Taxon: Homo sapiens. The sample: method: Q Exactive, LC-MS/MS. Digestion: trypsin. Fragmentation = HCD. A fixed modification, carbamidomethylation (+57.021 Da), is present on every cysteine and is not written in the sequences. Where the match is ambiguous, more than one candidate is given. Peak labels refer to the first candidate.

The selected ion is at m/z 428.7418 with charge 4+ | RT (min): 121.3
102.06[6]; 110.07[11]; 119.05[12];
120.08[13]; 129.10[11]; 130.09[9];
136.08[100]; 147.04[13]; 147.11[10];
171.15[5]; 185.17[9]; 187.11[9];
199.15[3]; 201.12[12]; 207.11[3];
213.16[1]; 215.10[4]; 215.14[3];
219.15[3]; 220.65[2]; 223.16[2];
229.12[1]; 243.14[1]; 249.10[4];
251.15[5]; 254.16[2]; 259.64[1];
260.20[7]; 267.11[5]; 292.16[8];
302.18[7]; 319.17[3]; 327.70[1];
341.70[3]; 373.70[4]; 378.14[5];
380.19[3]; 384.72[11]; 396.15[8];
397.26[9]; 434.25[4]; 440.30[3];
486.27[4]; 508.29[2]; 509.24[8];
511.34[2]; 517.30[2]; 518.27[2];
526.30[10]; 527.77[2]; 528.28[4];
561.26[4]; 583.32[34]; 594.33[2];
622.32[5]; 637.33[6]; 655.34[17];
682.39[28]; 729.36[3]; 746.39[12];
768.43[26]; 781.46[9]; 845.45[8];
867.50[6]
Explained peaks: y1 +K (147.11) | y2 +L (260.20) | y3 +H (397.26) | y4 +E (526.30) | y5 +E (655.34) | y6 +L (768.43) | y6^2 (384.72) | y7 +V (867.50) | y7^2 (434.25) | b4 (518.27) | b4^2 (259.64) | b6 +LD (746.39) | b6^2 (373.70) | b7 +V (845.45) | y1-H2O (129.10) | y1-NH3 (130.09) | y4-H2O (508.29) | y5-H2O (637.33) | y5-H2O^2 (319.17) | b6-NH3 (729.36) | int VV-CO (171.15) | int VL-CO (185.17) | int DV-CO (187.11) | int VV (199.15) | int LD-CO (201.12) | int VL (213.16) | int DV (215.10) | int TL (215.14) | int HL-CO (223.16) | int LD (229.12) | int LE (243.14) | int EH-H2O (249.10) | int HL (251.15) | int PR (254.16) | int EH (267.11) | int EEH-H2O (378.14) | int EHL (380.19) | int EEH (396.15) | int RTLD (486.27) | int LEEH (509.24) | int PRTLD (583.32) | int PRTLDV (682.39) | imm(E) (102.06) | imm(H) (110.07) | imm(Y) (136.08)
Candidate: YPRTLDVVLEEHLK [high, 99%]
Molecular formula: C78H126N20O23; Precursor error: +4.4 ppm; Bond coverage: 9 of 13; Organism: Homo sapiens; Precursor neutral mass: 1710.938 Da; Order not shown by the fragments: Y1-T4, L5-D6